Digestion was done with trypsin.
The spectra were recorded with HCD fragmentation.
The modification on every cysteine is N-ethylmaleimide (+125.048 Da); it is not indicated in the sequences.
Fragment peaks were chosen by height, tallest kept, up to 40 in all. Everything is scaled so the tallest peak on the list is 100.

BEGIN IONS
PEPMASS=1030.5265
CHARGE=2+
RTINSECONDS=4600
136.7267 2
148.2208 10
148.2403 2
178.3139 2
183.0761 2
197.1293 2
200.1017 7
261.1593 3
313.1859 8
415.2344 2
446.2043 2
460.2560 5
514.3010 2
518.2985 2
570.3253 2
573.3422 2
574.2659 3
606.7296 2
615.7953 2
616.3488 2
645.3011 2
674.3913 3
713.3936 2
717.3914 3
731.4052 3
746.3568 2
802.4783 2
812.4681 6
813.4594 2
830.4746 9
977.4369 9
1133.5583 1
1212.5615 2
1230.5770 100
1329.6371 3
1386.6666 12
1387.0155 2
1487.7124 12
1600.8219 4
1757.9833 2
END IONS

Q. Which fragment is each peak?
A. y3 at 446.2043, y5 at 574.2659, y6 at 645.3011, y7 at 746.3568, y10 at 977.4369, y13 at 1230.5770, y13++ at 615.7953, y14 at 1329.6371, y15 at 1386.6666, y16 at 1487.7124, y17 at 1600.8219, b2 at 200.1017, b3 at 313.1859, b4 at 460.2560, b5 at 573.3422, b6 at 674.3913, b7 at 731.4052, b8 at 830.4746, y13-H2O at 1212.5615, b2-NH3 at 183.0761, b7-H2O at 713.3936, b8-H2O at 812.4681, b8-NH3 at 813.4594, a8 at 802.4783, internal VP at 197.1293, internal LF at 261.1593

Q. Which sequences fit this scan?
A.
1. AQLFLTGVPGVGSSTAGACAK (99%)

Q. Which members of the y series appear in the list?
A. y3, y5, y6, y7, y10, y13, y14, y15, y16 and y17.

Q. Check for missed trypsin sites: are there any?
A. No missed cleavages.

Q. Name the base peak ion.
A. m/z 1230.5770 = y13; the last 13 residues (PGVGSSTAGACAK), charge 1+.

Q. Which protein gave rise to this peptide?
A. Uncharacterized protein (FGENESH: predicted gene_1.507, A0A0K3CBX6, Rhodotorula toruloides), residues 624 to 644; the same sequence is also encoded elsewhere (other genes: 1).